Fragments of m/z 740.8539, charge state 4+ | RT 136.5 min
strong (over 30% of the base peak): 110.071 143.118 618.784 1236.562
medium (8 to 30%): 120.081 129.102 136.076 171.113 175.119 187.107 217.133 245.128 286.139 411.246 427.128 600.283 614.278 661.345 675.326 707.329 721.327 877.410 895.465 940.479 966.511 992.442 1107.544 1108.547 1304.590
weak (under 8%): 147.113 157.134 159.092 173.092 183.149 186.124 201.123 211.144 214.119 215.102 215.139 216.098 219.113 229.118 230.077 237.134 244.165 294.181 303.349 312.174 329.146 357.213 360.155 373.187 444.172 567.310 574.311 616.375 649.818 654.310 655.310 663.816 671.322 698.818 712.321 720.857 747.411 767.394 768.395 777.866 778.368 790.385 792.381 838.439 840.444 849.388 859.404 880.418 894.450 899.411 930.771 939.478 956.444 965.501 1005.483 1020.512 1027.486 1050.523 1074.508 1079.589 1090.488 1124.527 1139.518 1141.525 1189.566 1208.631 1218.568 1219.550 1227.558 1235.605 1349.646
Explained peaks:
mz,ion
175.119,y1
312.174,y2
411.246,y3
574.311,y4
661.345,y5
790.385,y6
877.410,y7
992.442,y8
1139.518,y9
1236.562,y10
618.784,y10^2
1349.646,y11
675.326,y11^2
1005.483,y16^2
1124.527,y18^2
859.404,y21^3
930.771,y23^3
171.113,b2
286.139,b3
614.278,b6
1050.523,b10
1218.568,y10-H2O
1219.550,y10-NH3
1141.525,b20-H2O^2
143.118,a2
183.149,int(IP-CO)
186.124,int(VN-CO)
187.107,int(DV-CO)
201.123,int(VT)
211.144,int(IP)
214.119,int(VN)
215.102,int(DV)
217.133,int(PF-CO)
229.118,int(LD)
230.077,int(ND)
237.134,int(HV)
245.128,int(PF)
329.146,int(DVN)
360.155,int(PFD)
444.172,int(DVND)
110.071,immonium H
120.081,immonium F
136.076,immonium Y
Candidate: GLDVNDVTHVFNYHIPFDSESYVHR
Assignment confidence: very strong
Lower-ranked matches: none close
Calculated mass: 2959.3889 Da
Intensity explained: 64%
Backbone bonds with an ion: 18 of 24
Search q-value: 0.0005
Precursor neutral mass: 2959.386 Da

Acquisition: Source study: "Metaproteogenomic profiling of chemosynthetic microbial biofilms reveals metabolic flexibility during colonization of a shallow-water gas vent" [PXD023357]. Proteins extracted in Laemmli buffer with DTT, sonication, 95 °C, then urea; SDS-PAGE in-gel tryptic digest; label-free nanoLC-MS/MS on C18 with Q Exactive HF, data-dependent top-20 HCD; X!Tandem search against metagenomes. Enzymatic digestion was performed using trypsin.